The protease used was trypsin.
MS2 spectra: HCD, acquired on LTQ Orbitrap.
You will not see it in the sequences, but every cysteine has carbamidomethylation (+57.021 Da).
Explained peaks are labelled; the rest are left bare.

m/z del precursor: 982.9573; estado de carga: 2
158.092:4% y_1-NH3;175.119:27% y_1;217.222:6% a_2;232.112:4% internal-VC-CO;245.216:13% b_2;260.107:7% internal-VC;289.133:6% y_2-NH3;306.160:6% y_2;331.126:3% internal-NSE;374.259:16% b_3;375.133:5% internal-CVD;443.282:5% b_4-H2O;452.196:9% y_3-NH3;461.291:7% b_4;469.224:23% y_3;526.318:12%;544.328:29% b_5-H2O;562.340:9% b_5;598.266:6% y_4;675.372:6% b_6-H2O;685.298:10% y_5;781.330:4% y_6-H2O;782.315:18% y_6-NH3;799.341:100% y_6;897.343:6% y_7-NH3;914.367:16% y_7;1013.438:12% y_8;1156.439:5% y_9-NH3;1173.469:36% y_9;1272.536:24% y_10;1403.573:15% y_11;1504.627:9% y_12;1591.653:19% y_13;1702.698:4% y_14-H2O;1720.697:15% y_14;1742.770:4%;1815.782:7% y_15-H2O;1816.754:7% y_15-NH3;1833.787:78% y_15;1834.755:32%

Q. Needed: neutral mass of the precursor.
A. Multiplying (m/z − 1.00728) by 2 gives a neutral mass of 1963.900 Da.

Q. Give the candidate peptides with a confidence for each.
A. {"[Dimethyl:2H(4)]-VLESTMVCVDNSEYMR": "90%"}

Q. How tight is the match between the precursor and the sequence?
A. m/z calculated: 982.9568. Resulting error: +0.5 ppm.

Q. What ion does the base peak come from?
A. Peak at m/z 799.341, assigned y_6: the last 6 residues (NSEYMR), charge 1+.

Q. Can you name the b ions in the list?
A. b2, b3, b4 and b5.

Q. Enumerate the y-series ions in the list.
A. y1, y2, y3, y4, y5, y6, y7, y8, y9, y10, y11, y12, y13, y14 and y15.